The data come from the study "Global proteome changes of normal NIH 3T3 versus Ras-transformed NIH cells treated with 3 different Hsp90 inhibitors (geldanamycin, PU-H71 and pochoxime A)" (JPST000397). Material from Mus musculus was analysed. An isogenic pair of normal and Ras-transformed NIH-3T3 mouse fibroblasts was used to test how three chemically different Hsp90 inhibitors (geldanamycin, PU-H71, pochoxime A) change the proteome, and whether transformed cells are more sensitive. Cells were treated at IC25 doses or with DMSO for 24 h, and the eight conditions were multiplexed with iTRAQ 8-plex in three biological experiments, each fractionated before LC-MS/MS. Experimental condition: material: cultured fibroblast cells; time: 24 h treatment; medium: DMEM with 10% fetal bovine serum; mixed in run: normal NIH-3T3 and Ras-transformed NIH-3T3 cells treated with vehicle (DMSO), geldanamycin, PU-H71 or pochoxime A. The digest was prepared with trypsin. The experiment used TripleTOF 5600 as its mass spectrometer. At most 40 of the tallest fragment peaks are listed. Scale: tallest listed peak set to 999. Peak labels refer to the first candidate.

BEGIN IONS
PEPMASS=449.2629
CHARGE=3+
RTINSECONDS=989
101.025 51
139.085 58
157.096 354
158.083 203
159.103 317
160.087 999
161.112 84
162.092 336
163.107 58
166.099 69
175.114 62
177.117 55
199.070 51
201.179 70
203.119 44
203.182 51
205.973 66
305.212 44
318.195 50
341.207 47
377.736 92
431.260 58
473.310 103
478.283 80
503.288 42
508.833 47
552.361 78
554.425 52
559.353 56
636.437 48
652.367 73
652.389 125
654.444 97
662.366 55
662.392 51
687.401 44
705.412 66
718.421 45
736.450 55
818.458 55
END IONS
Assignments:
305.21 → whole tag
473.31 → y5^2
508.83 → y6^2
559.35 → y7^2
Best hit: (ac)-ADTAPQLK(itraq8)R (0.90)
Chemical formula: C51[13C]7H100N17[15N]O18
Calculated mass: 1344.7668 Da
Intensity explained: 6%
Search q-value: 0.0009
From protein: m7GpppX diphosphatase (Dcps, Q9DAR7)
Location: 2-10
Protein's organism: Mus musculus
Measured neutral mass: 1344.767 Da
Order not fixed by the main ion series: A1-D2, P5-R9